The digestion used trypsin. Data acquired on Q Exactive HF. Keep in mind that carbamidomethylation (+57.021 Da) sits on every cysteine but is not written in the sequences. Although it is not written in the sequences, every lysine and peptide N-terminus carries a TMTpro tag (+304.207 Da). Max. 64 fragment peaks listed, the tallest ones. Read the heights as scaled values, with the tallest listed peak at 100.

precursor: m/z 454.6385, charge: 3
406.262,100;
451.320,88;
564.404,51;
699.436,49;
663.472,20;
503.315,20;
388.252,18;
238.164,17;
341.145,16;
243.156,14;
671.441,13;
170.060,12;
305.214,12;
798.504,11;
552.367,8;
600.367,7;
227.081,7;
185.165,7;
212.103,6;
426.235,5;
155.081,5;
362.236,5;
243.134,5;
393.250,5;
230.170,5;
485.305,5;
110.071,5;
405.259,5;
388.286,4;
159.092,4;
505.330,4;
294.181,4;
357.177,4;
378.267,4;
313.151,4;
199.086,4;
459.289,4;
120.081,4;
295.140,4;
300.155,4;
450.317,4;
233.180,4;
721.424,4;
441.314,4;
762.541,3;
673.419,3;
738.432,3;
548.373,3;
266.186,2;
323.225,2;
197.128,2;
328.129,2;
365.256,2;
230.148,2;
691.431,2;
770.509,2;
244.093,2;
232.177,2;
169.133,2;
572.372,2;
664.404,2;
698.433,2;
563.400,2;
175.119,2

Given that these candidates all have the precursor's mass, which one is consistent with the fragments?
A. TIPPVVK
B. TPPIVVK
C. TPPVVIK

(C)
Matched ions (b and y): 2 for A, 5 for B and 9 for C.

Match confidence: very high
Peak annotations:
* 169.133 = int PV-CO
* 197.128 = int PV
* 294.181 = int PPV
* 305.214 = cleaved tag
* 378.267 = a1+
* 393.250 = int PPVV
* 406.262 = b1+
* 451.320 = y1+
* 485.305 = b2-H2O+
* 503.315 = b2+
* 564.404 = y2+
* 572.372 = a3+
* 600.367 = b3+
* 663.472 = y3+
* 671.441 = a4+
* 699.436 = b4+
* 762.541 = y4+
* 770.509 = a5+
* 798.504 = b5+